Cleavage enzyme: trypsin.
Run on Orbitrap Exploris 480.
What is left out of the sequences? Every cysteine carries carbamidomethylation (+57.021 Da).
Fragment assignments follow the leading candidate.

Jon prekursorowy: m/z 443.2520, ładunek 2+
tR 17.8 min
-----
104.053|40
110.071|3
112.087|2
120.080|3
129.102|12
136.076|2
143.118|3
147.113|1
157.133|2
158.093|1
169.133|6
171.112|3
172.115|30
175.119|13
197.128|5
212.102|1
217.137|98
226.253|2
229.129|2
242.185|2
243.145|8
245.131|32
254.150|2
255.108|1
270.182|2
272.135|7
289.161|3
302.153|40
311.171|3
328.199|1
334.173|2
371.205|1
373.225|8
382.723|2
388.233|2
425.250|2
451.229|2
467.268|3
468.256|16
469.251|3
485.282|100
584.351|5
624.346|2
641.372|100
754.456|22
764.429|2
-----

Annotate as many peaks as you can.
y1 = 175.119, y2 = 289.161, y3 = 388.233, y4 = 485.282, y4++ = 243.145, y5 = 584.351, y6 = 641.372, y7 = 754.456, b2 = 245.131, b3 = 302.153, y1-NH3 = 158.093, y2-NH3 = 272.135, y3-NH3 = 371.205, y4-H2O = 467.268, y4-NH3 = 468.256, y6-NH3 = 624.346, a2 = 217.137, int. LG-CO = 143.118, int. VP-CO = 169.133, int. LG = 171.112, int. VP = 197.128, int. GVP = 254.150, int. LGV = 270.182, int. PVN = 311.171, imm(M) = 104.053, imm(R-NH3) = 112.087

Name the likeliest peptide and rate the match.
MLGVPVNR (prob. 0.99)